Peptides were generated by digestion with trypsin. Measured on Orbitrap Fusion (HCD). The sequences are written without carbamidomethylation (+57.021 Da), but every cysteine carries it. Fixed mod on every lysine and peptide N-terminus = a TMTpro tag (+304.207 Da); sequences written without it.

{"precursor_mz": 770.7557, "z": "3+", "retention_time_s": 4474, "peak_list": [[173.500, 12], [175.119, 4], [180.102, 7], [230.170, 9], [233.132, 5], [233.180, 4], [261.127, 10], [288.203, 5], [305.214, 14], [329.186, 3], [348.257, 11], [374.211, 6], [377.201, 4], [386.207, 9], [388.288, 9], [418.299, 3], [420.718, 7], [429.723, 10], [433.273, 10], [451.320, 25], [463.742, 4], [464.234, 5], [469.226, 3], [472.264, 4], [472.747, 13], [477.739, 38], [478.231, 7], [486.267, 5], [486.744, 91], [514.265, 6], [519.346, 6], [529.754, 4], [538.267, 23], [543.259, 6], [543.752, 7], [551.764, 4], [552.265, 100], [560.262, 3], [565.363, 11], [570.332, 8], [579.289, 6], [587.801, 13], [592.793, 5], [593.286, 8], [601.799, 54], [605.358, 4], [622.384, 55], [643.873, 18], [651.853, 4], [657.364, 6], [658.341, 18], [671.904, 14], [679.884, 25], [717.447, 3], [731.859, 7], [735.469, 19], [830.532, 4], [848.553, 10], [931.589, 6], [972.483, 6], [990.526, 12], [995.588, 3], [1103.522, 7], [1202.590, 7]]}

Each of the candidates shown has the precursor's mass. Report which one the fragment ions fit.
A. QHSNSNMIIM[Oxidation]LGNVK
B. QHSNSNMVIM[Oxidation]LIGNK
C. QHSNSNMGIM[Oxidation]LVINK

QHSNSNMVIM[Oxidation]LIGNK, labeled B. Matched b and y fragment ions: 11 for A, 20 for B and 12 for C.

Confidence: very high, 99%
Ions assigned:
  233.132 int IM[Oxidation]-CO
  261.127 int IM[Oxidation]
  305.214 whole tag
  329.186 b3²⁺
  374.211 int IM[Oxidation]L
  377.201 b4-H2O²⁺
  386.207 b4²⁺
  420.718 b5-H2O²⁺
  429.723 b5²⁺
  433.273 b1
  451.320 y1
  477.739 b6-H2O²⁺
  478.231 b6-NH3²⁺
  486.744 b6²⁺
  543.259 b7-H2O²⁺
  543.752 b7-NH3²⁺
  552.265 b7²⁺
  565.363 y2
  570.332 b2
  592.793 b8-H2O²⁺
  593.286 b8-NH3²⁺
  601.799 b8²⁺
  605.358 y3-NH3
  622.384 y3
  657.364 b3
  658.341 b9²⁺
  731.859 b10²⁺
  735.469 y4
  848.553 y5
  931.589 y6-CH4SO
  972.483 b6
  995.588 y6
  1103.522 b7
  1202.590 b8